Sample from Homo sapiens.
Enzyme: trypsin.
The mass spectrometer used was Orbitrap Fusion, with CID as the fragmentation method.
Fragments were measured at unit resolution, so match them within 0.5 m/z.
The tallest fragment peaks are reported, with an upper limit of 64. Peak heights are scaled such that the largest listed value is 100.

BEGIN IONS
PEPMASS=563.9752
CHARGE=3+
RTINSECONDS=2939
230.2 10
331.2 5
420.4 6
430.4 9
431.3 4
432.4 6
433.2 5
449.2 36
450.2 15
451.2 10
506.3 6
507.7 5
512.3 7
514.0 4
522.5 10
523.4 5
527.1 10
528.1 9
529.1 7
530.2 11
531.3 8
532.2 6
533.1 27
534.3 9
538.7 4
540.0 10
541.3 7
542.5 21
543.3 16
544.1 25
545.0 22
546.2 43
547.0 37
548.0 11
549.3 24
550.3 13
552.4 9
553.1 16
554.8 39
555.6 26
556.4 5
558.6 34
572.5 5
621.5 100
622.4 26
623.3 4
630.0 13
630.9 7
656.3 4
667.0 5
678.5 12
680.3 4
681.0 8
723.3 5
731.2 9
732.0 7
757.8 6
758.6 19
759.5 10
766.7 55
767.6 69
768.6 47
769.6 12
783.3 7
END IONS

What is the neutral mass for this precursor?
1688.904 Da, the result of (m/z minus 1.00728) times 3.

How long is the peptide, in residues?
10 residues long.

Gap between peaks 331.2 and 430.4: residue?
That is a gap of 99.2, so it matches valine (V) (residue mass 99.1).

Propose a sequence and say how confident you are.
{"(tmt)-TVQPNK(tmt)DNC(cam)R": "95%"}

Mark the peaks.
{"449.2": "y3", "331.2": "b1", "430.4": "b2", "621.5": "b7++", "678.5": "b8++", "758.6": "b9++"}

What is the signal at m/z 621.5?
m/z 621.5 represents b7++, namely the first 7 residues (TVQPNKD), charge 2+.